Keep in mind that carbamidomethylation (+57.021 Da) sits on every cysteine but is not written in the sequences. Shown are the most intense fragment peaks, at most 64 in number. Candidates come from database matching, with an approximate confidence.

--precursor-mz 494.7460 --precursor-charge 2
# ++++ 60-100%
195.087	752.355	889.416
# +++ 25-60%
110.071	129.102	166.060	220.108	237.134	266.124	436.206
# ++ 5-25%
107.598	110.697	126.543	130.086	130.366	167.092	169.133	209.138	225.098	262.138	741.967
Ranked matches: {"VHSFQQDK": 0.90}
Elemental formula: C43H65N13O14 | Theoretical neutral mass: 987.4774 Da | Intensity explained: 62% | Bond coverage: 3 of 7 | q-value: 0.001 | Neutral mass: 987.477 Da | Residues whose order the peaks leave open: S3-Q6, D7-K8
Fragment assignments: y2 +DK = 262.138, y6 = 752.355, y7 +H = 889.416, b2 +VH = 237.134, y1-H2O = 129.102, y1-NH3 = 130.086, y7-H2O²⁺ = 436.206, a2 = 209.138, HS internal = 225.098, Imm-H = 110.071

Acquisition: Proteins were proteolysed with trypsin. MS used: Orbitrap Fusion Lumos.